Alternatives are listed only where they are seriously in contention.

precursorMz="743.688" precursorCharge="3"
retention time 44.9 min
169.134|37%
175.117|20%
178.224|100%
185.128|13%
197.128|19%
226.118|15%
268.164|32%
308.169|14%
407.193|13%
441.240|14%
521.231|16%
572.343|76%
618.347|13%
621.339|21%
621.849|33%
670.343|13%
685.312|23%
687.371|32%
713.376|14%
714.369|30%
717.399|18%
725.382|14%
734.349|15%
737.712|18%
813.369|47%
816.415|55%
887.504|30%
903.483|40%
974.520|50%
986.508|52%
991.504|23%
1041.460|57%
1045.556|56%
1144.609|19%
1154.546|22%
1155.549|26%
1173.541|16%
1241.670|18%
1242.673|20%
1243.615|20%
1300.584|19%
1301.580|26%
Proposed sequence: IGHFDNEIDMAGLEDPASGIK
Estimated confidence: very likely
PTMs: none | Elemental formula: C96H149N25O34S | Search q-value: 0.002 | Source protein: Uncharacterized protein (I4F81_007219, A0ACC3C397) | Residues: 354-374 | Residues the ladder does not order: I1-H3, F4-E7, I8-D9, M10-A11, P16-K21
Fragment assignments:
| m/z | ion |
|---|---|
| 572.343 | y6 |
| 1041.460 | b9 |
| 816.415 | y8 |
| 986.508 | y10 |
| 813.369 | b7 |
| 687.371 | y7 |
| 1301.580 | b12 M+1 |
| 1300.584 | b12 |
| 521.231 | b9++ |
| 308.169 | b3 |
| 670.343 | y7-NH3 |

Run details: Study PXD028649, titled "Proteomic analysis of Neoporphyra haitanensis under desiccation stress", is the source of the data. The sample derives from Pyropia haitanensis. Experimental condition: material: thalli; treatment: desiccation to 5% relative water content. Cleavage enzyme: trypsin. Spectra from Orbitrap Fusion Lumos, fragmentation method HCD.